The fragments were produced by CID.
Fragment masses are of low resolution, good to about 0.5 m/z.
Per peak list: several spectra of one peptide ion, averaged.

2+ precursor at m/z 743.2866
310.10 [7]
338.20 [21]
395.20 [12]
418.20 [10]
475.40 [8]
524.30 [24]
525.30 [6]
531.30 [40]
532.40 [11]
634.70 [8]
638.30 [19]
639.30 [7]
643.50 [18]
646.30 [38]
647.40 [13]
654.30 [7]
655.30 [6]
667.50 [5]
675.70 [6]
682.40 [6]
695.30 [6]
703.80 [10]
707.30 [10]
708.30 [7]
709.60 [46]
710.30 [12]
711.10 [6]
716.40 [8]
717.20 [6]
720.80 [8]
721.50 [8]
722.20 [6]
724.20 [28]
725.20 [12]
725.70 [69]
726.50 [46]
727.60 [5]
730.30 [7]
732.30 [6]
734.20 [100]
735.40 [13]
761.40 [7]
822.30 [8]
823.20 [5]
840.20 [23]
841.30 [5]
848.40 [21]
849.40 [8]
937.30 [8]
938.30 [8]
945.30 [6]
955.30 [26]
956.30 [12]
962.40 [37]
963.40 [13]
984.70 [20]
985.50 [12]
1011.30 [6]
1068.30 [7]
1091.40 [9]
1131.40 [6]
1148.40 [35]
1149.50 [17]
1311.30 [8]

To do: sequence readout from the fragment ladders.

Precursor m/z 743.2866, charge 2+, neutral mass 1484.559 Da.

Beginning at water plus a proton (19.018), read the y ions from the C-terminus:
y? 418.20: +399.18 = residues not identified by this step
y? 531.30: +113.10 = L/I
y? 646.30: +115.00 = D
y? 761.40: +115.10 = D
y? 848.40: +87.00 = S
y? 962.40: +114.00 = N
y? 1091.40: +129.00 = E
y? 1148.40: +57.00 = G
Last y -> MH+ (whole peptide): 337.17 = residues not identified by this step

The b series is read from the N-terminus and starts from a proton (1.007):
b? 338.20: +337.19 = residues not identified by this step
b? 395.20: +57.00 = G
b? 524.30: +129.10 = E
b? 638.30: +114.00 = N
b? 840.20: +201.90 = a gap consistent with A + M, or C + V, or D + S, or T + T
b? 955.30: +115.10 = D
b? 1068.30: +113.00 = L/I
b? 1311.30: +243.00 = a gap consistent with D + K/Q, or E + N, or G + W, or R + S
Going from the last b ion to the whole peptide (MH+ minus water): 156.26 = R

Result: (337.19 Da)GENSDDL(243.00 Da)R, incomplete where a mass is shown. Any L could be I.

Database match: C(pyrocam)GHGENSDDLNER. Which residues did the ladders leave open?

337.19: C(pyrocam)GH, 337.084 by calculation
243.00: NE, 243.086 by calculation
The peptide's calculated mass is 1484.559 Da.

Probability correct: 99%
Annotation: 310.10: a3+, 338.20: b3+, 395.20: b4+, 418.20: y3+, 524.30: b5+, 525.30: b5+ isotope, 531.30: y4+, 532.40: y4+ isotope, 638.30: b6+, 639.30: b6+ isotope, 643.50: y11++, 646.30: y5+, 647.40: y5+ isotope, 707.30: b7-H2O+, 734.20: parent-H2O++, 761.40: y6+, 822.30: b8-H2O+, 840.20: b8+, 841.30: b8+ isotope, 848.40: y7+, 849.40: y7+ isotope, 937.30: b9-H2O+, 938.30: b9-NH3+, 945.30: y8-NH3+, 955.30: b9+, 956.30: b9+ isotope, 962.40: y8+, 963.40: y8+ isotope, 1068.30: b10+, 1091.40: y9+, 1131.40: y10-NH3+, 1148.40: y10+, 1149.50: y10+ isotope, 1311.30: b12+